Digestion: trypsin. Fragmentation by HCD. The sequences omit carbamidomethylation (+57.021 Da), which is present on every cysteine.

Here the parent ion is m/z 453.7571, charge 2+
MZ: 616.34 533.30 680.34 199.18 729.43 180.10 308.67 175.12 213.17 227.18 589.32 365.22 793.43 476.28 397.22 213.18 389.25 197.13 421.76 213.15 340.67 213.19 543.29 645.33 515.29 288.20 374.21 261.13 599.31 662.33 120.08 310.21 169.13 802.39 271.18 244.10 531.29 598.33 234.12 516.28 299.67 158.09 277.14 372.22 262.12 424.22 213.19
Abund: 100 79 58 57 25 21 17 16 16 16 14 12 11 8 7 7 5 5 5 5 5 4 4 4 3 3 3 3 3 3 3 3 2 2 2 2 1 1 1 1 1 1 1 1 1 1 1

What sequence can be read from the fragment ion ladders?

The precursor ion (m/z 453.7571, charge 2+) has a neutral mass of 905.500 Da.

y series, C-terminal residue first, counted from water plus a proton (19.018):
y1 175.12: +156.10 = R
y2 288.20: +113.08 = L/I
y3 389.25: +101.05 = T
y4 476.28: +87.03 = S
y5 533.30: +57.02 = G
y6 680.34: +147.04 = M(+15.99)
y7 793.43: +113.09 = L/I
Subtracting the last y ion from MH+: 113.08 = L/I

b series, reading in from the N-terminus, initial value a proton (1.007):
b2 227.18: +226.17 = a gap consistent with L/I + L/I
b3 374.21: +147.03 = M(+15.99)

The match is the peptide ILM[Oxidation]GSTLR. Its calculated mass is 905.500 Da. These steps cannot tell L from I.

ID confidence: confident, 99%
Peak assignments:
* 175.12 = y1
* 288.20 = y2
* 389.25 = y3
* 476.28 = y4
* 533.30 = y5
* 680.34 = y6
* 340.67 = y6++
* 793.43 = y7
* 397.22 = y7++
* 227.18 = b2
* 374.21 = b3
* 158.09 = y1-NH3
* 271.18 = y2-NH3
* 372.22 = y3-NH3
* 515.29 = y5-H2O
* 516.28 = y5-NH3
* 616.34 = y6-CH4SO
* 662.33 = y6-H2O
* 308.67 = y6-CH4SO++
* 729.43 = y7-CH4SO
* 365.22 = y7-CH4SO++
* 310.21 = b3-CH4SO
* 199.18 = a2
* 421.76 = precursor-CH4SO++
* 261.13 = int LM[Oxidation]